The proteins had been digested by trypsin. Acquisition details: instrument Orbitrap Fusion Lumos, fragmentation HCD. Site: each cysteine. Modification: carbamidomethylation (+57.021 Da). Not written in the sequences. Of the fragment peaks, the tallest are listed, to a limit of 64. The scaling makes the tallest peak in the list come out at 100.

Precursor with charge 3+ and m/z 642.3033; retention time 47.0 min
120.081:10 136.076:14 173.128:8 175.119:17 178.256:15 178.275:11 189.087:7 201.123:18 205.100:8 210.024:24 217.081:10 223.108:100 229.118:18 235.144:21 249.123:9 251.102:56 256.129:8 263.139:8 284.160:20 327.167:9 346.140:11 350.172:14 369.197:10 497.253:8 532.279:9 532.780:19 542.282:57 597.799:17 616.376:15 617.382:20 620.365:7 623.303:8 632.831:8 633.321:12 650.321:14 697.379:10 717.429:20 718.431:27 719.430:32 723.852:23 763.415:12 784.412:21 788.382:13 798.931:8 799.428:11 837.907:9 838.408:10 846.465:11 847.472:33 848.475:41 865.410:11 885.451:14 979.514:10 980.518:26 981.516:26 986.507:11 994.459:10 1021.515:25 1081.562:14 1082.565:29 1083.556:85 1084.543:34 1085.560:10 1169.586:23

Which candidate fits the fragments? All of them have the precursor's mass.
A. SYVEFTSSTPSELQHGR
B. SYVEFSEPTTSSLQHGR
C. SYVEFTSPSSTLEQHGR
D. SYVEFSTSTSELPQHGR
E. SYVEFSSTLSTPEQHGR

(B)
Matches among the b and y ions: 9 for A, 15 for B, 9 for C, 9 for D and 9 for E.

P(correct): 0.99
Interpreted peaks: 120.081 (immonium F), 136.076 (immonium Y), 173.128 (int. SL-CO), 175.119 (y1), 189.087 (int. TS), 201.123 (int. SL), 217.081 (int. SE), 223.108 (a2), 229.118 (int. VE), 235.144 (int. YV-CO), 251.102 (b2), 263.139 (int. YV), 350.172 (b3), 369.197 (y3), 497.253 (y4), 542.282 (y10²⁺), 597.799 (y11-H2O²⁺), 650.321 (y12²⁺), 697.379 (y6), 723.852 (y13²⁺), 784.412 (y7), 788.382 (y14²⁺), 837.907 (y15²⁺), 838.408 (y15²⁺ M+1), 885.451 (y8), 986.507 (y9), 1083.556 (y10)